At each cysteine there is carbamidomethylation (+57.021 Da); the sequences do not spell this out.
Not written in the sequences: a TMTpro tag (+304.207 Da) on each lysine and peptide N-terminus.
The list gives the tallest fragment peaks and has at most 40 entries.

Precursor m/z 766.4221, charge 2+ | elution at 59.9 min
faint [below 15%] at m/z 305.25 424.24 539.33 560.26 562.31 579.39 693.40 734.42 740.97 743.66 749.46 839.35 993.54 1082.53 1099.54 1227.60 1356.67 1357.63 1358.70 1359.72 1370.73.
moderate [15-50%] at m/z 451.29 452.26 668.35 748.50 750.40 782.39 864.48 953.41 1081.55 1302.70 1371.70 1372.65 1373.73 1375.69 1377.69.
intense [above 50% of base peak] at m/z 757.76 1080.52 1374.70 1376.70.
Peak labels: 424.24 a1+, 451.29 y1+, 452.26 b1+, 539.33 b2+, 562.31 y2-NH3+, 579.39 y2+, 668.35 b3+, 693.40 y3+, 750.40 y4+, 757.76 p-H2O++, 782.39 b4+, 839.35 b5+, 864.48 y5+, 953.41 b6+, 993.54 y6+, 1080.52 y7+
Putative IDs:
- FSENGNQK (near certain, 99%)
Modifications: only the fixed ones
Formula: C54[13C]14H108N14[15N]4O21
Theoretical neutral mass: 1530.8288 Da
Error: +0.6 ppm
Explained intensity: 43%
Source protein: Hyaluronan mediated motility receptor (HMMR, O75330)
Organism: Homo sapiens
Order not shown by the fragments: none

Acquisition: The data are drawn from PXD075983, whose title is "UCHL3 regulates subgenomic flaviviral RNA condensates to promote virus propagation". Sample source (organism): Homo sapiens. Recorded for this sample: strain: HEK293; material: streptavidin pulldown of cell lysate; extract: biotinylated proteins (BASU proximity labelling, streptavidin enrichment); mixed conditions: ZIKV sfRNA-BoxB or control RNA motif, Zika virus or mock infection. Proteolysis: trypsin. Peptides were fragmented with CID and the spectra were recorded on Q Exactive HF. Low-resolution MS/MS; allow 0.5 m/z on fragment masses.